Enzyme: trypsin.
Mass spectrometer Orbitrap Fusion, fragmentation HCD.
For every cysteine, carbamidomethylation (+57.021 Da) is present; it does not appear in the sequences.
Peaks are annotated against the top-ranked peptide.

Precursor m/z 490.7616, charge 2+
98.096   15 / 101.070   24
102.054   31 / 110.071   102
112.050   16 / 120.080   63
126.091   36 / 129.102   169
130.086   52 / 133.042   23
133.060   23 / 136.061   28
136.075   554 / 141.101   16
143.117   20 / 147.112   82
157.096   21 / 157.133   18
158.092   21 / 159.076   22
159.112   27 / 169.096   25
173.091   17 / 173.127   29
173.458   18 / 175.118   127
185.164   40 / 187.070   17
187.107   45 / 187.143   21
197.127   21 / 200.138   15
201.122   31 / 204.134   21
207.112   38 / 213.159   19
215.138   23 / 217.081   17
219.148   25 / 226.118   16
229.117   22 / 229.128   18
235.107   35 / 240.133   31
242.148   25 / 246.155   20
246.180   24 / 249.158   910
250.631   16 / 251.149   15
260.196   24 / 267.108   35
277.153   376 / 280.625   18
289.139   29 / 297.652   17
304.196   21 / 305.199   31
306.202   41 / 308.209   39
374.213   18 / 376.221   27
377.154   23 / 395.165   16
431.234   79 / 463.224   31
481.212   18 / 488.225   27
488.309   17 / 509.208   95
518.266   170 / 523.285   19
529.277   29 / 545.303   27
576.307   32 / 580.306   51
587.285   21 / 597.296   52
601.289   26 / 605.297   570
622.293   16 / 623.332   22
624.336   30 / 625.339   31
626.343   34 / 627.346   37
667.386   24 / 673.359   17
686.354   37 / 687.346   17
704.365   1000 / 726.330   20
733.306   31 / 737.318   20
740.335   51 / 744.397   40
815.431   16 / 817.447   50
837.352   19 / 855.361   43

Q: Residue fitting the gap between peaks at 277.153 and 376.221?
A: The residue mass of valine (V) is 99.068, which matches the gap of 99.068.

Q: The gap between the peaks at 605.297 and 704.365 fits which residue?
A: The peaks are 99.068 apart, matching valine (V) with residue mass 99.068.

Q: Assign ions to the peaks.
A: 175.118 y1; 246.155 y2; 374.213 y4; 431.234 y5; 518.266 y6; 605.297 y7; 704.365 y8; 817.447 y9; 277.153 b2; 376.221 b3; 158.092 y1-NH3; 229.128 y2-NH3; 250.631 y6-H2O^2+; 587.285 y7-H2O; 686.354 y8-H2O; 249.158 a2; 159.112 int(VS-CO); 169.096 int(VS-H2O); 185.164 int(IV-CO); 187.107 int(VS); 213.159 int(IV); 136.075 immonium Y

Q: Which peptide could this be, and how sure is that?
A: YIVSSGGAAR
Assignment confidence: 0.99
Alternative assignments: none